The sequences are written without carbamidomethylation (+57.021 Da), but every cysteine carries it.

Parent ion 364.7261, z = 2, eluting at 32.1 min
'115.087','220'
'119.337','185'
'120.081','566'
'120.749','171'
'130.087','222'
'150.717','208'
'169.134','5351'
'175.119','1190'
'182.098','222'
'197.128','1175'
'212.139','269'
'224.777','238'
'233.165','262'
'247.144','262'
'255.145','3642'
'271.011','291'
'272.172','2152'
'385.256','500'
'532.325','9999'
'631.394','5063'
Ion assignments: y1 at 175.119 | y2 at 272.172 | y3 at 385.256 | y4 at 532.325 | y5 at 631.394 | b2 at 197.128 | y2-17 at 255.145 | a2 at 169.134 | int. VF at 247.144 | F immonium at 120.081
Matches:
1. PVFLPR - 80%
2. PVFIPR - 15%
Mass alone cannot separate the I and L versions.
Precursor neutral mass: 727.438 Da

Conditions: Organism: Homo sapiens. The fragmentation method was HCD.